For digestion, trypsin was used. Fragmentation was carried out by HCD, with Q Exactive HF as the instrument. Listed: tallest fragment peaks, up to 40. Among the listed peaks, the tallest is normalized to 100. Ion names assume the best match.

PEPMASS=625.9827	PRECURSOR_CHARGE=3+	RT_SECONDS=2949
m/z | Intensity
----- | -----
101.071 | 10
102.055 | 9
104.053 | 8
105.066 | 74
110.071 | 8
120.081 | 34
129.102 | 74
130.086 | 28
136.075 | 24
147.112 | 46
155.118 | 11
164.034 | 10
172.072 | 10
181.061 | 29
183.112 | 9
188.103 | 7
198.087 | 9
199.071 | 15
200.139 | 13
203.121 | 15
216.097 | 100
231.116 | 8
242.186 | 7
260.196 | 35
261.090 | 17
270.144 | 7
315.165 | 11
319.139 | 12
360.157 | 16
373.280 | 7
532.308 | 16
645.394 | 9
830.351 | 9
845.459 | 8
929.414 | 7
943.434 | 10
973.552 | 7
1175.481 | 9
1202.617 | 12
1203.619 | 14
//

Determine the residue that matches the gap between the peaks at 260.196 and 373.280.
The gap equals 113.084 and corresponds to leucine or isoleucine (L/I), which has a residue mass of 113.084.

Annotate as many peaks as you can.
b2 (216.097); y1-H2O (129.102); y1 (147.112); y2 (260.196); y1-NH3 (130.086); int. VME (360.157); b2-NH3 (199.071); y11 isotope (1203.619); y11 (1202.617); b3 (315.165); imm. Q (101.071); imm. E (102.055); b2-H2O (198.087); imm. M (104.053); y7 (845.459); a2 (188.103); y2-H2O (242.186); y8 (973.552); y3 (373.280)

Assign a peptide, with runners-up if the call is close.
1) SQVMEVGGDKDDEIILK (prob. 0.99)

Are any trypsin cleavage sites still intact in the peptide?
Missed sites: 1, after K10.

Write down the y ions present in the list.
y1, y2, y3, y7, y8 and y11.

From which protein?
MKI67 FHA domain-interacting nucleolar phosphoprotein (Nifk, Q91VE6), residues 270 to 286.

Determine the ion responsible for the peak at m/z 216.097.
The ion at m/z 216.097 is b2, corresponding to the first 2 residues (SQ), charge 1+.